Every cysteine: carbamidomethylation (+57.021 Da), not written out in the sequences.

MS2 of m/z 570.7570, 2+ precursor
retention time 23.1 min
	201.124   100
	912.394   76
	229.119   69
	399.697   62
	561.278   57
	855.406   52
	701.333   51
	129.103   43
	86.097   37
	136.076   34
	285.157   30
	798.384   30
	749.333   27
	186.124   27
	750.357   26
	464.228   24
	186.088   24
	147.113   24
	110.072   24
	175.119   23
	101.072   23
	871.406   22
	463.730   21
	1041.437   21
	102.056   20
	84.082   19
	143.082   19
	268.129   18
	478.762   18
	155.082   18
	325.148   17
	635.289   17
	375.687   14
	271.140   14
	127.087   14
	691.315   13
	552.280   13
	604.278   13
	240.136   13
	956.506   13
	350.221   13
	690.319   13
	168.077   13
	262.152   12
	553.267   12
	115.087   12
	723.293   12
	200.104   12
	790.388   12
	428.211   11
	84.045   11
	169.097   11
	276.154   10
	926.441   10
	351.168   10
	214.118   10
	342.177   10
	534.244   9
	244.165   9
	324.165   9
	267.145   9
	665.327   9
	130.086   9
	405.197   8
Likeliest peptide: VEYNTEEEK
Estimated confidence: 99%
PTMs: none; Molecular formula: C48H73N11O21; Calculated monoisotopic mass: 1139.4982 Da; Precursor mass error: +1.1 ppm; Explained intensity: 35%; Bond coverage: 8 of 8; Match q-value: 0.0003; Protein: Protein binding protein, putative (Esi_0085_0074, D7G7T4); Residues: 366-374; Precursor neutral mass: 1139.499 Da
Fragment annotation:
| m/z | ion |
|---|---|
| 84.045 | E-H2O immonium |
| 84.082 | K-NH3 immonium |
| 102.056 | E immonium |
| 129.103 | y1-H2O |
| 130.086 | y1-NH3 |
| 136.076 | Y immonium |
| 147.113 | y1 |
| 201.124 | a2 |
| 229.119 | b2 |
| 276.154 | y2 |
| 405.197 | y3 |
| 534.244 | y4 |
| 635.289 | y5 |
| 749.333 | y6 |
| 912.394 | y7 |
| 1041.437 | y8 |
Likely co-fragmented peptide: QGVGPPGGNSGGR (2+, m/z 570.28): y1 175.119, b2 186.088, b3 285.157, b4 342.177, y7 604.278, y8 701.333, y9 798.384, y10 855.406

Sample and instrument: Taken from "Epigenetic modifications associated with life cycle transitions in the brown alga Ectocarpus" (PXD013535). Sample: Ectocarpus siliculosus. The sample: strain: Ec32; material: histones from isolated nuclei; extract: acid-extracted histones, SDS-PAGE gel band, protease digest. Proteolysis: trypsin. Acquisition details: instrument Q Exactive HF-X, fragmentation HCD.